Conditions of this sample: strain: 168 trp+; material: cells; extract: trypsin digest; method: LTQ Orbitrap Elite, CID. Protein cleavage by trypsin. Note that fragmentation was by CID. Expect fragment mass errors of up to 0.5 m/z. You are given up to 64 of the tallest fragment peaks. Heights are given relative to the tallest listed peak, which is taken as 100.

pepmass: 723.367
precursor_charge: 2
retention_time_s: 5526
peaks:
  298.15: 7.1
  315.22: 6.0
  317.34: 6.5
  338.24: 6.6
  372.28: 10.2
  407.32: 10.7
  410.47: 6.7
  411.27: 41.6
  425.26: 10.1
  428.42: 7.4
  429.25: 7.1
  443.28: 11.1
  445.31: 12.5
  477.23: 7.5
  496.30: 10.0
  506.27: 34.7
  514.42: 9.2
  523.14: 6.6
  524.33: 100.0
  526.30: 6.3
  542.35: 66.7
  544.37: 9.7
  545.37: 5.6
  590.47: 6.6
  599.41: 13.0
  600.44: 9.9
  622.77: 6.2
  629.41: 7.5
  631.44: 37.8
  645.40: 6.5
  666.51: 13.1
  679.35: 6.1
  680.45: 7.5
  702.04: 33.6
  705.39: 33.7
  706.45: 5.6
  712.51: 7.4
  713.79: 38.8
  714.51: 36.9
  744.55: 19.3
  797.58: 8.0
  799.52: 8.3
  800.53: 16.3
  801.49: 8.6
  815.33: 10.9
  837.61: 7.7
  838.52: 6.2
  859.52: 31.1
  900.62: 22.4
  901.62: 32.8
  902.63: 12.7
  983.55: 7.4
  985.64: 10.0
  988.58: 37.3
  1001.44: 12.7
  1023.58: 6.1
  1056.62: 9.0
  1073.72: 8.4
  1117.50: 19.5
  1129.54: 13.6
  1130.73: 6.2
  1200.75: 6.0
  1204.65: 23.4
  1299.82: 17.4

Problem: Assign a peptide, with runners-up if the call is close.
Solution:
- LGASEEDIWQAVK (99%)

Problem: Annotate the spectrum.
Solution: 317.34: y3; 428.42: y4-NH3; 445.31: y4; 629.41: y11-H2O++; 631.44: y5; 714.51: precursor-H2O++; 744.55: y6; 815.33: b8; 859.52: y7; 983.55: b9-H2O; 988.58: y8; 1001.44: b9; 1117.50: y9; 1129.54: b10; 1130.73: b10 iso1; 1200.75: b11; 1204.65: y10

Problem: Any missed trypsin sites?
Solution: No missed sites.

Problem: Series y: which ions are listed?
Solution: y3, y4, y5, y6, y7, y8, y9 and y10.